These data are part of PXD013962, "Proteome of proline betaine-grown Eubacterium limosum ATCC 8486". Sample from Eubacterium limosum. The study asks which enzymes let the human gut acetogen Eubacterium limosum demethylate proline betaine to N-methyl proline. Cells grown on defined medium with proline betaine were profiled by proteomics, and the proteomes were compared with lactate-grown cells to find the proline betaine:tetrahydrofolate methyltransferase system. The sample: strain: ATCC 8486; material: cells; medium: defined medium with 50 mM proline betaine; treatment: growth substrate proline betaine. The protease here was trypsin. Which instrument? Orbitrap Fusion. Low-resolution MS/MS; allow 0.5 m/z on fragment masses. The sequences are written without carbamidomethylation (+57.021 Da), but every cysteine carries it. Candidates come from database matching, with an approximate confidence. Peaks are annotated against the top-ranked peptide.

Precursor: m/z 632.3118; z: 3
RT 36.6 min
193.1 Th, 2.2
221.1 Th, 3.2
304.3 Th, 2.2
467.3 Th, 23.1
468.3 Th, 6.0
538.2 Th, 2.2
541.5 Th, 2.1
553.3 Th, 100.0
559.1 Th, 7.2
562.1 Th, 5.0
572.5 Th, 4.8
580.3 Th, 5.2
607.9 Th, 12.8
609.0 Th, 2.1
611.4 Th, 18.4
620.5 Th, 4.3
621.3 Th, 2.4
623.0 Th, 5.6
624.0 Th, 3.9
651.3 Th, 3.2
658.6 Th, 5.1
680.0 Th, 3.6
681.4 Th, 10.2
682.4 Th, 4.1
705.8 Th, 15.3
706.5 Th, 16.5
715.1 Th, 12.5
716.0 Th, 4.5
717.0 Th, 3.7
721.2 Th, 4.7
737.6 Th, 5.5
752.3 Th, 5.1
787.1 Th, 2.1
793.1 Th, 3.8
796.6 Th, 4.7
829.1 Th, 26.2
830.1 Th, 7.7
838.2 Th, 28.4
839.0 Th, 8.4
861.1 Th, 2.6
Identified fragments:
304.3 y2+
467.3 y3+
580.3 y4+
681.4 y5+
541.5 y9++
623.0 y10++
838.2 y14++
221.1 b2+
538.2 b5+
651.3 b6+
572.5 b10++
607.9 b11++
715.1 b13++
861.1 b15++
829.1 y14-H2O++
705.8 b13-H2O++
193.1 a2+
468.3 y3+ isotope
682.4 y5+ isotope
ID: GYPGYLYTDLATLYER (confident, 99%)
Elemental formula: C89H127N19O27
Calculated mass: 1893.9149 Da
Error: -0.7 ppm
Matched intensity: 44%
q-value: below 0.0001